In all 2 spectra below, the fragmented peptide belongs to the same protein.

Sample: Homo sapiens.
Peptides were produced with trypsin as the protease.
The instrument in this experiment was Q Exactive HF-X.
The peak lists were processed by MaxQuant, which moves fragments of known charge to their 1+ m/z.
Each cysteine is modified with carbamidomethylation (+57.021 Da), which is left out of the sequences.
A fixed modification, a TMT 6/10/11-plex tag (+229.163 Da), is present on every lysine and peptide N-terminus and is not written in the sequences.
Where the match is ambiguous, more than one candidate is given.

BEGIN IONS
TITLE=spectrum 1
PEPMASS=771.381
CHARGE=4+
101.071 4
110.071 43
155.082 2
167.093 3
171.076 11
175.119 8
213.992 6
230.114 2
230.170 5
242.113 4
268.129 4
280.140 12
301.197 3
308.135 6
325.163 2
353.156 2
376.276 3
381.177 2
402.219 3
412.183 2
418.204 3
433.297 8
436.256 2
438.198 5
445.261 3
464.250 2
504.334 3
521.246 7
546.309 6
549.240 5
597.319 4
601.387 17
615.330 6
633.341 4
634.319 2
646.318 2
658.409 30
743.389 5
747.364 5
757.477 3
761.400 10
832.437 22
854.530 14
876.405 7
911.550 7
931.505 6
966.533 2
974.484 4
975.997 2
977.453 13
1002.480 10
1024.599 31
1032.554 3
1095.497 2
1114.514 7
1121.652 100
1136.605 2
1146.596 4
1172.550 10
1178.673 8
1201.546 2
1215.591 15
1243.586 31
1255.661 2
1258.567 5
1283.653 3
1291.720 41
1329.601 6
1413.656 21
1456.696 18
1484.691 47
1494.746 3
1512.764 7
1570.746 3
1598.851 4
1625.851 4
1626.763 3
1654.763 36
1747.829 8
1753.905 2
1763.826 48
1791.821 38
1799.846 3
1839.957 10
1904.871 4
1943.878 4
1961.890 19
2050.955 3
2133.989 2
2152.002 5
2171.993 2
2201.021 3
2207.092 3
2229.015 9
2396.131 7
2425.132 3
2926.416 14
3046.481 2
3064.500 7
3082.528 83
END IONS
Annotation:
- imm Q, 101.071
- imm H, 110.071
- y1, 175.119
- intact tag, 230.170
- int. TGGH, 353.156
- y3, 418.204
- b2, 445.261
- b3, 546.309
- b4-H2O, 615.330
- b4, 633.341
- y5, 646.318
- b5-H2O, 743.389
- y6, 747.364
- b5, 761.400
- b6, 832.437
- y7, 876.405
- b7, 931.505
- b18-H2O++, 975.997
- y8, 977.453
- b8, 1032.554
- y9, 1114.514
- b10, 1146.596
- y10, 1201.546
- a11, 1255.661
- y11, 1258.567
- b11, 1283.653
- y12, 1329.601
- b13-H2O, 1494.746
- b13, 1512.764
- y14, 1570.746
- b14, 1625.851
- b15, 1753.905
- y16, 1799.846
- y19, 2050.955
- y20-H2O, 2133.989
- y20, 2152.002
- b20, 2207.092
Best match: SQTSQAVTGGHTQIQAGSHTETVEQDR (99%)

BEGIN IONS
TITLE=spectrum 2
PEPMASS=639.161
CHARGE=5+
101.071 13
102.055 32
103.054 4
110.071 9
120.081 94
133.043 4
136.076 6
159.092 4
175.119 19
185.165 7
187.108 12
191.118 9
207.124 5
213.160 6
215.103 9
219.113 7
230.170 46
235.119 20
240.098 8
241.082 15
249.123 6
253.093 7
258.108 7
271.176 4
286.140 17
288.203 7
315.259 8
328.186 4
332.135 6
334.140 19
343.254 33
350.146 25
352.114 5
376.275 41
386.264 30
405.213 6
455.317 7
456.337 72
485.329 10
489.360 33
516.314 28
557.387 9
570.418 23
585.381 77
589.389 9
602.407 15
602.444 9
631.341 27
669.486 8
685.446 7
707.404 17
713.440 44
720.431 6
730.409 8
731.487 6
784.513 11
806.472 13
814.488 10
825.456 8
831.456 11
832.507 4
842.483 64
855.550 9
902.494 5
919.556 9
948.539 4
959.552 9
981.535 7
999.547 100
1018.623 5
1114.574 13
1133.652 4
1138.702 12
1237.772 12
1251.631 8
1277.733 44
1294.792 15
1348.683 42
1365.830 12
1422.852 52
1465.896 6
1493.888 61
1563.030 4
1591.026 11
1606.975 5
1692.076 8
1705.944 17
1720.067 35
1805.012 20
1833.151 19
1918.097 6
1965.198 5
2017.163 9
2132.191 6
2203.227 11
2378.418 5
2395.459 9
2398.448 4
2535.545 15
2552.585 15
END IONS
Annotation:
- imm Q, 101.071
- imm E, 102.055
- imm H, 110.071
- imm F, 120.081
- y1, 175.119
- int. VI-CO, 185.165
- int. DV-CO, 187.108
- int. FA-CO, 191.118
- int. PH-CO, 207.124
- int. VI, 213.160
- int. DV, 215.103
- int. FA, 219.113
- intact tag, 230.170
- int. PH, 235.119
- int. EQ-H2O, 240.098
- int. HD, 253.093
- int. EQ, 258.108
- y2-NH3, 271.176
- int. ADV, 286.140
- y2, 288.203
- a1, 315.259
- int. DVI, 328.186
- int. FAD, 334.140
- b1, 343.254
- int. PHD, 350.146
- int. KP, 455.317
- b2, 456.337
- y4, 516.314
- a3, 557.387
- int. IVK, 570.418
- b3, 585.381
- y5, 631.341
- int. VIVK, 669.486
- a4, 685.446
- int. KPHD, 707.404
- b4, 713.440
- y6, 730.409
- a5, 814.488
- b5-NH3, 825.456
- y7, 831.456
- b5, 842.483
- y8, 902.494
- y15++, 959.552
- y9-H2O, 981.535
- y9, 999.547
- y10, 1114.574
- y11, 1251.631
- y12, 1348.683
- y13, 1705.944
- y14, 1805.012
- y15, 1918.097
- y16, 2017.163
- y17, 2132.191
- y18, 2203.227
Best match: LLEQEFADVIVKPHDPATVDEVLR (99%)

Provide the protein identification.
Cornulin (CRNN, Q9UBG3).

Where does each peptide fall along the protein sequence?
LLEQEFADVIVKPHDPATVDEVLR (36-59), SQTSQAVTGGHTQIQAGSHTETVEQDR (336-362).

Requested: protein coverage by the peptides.
That is 51 of 495 residues, so 10%.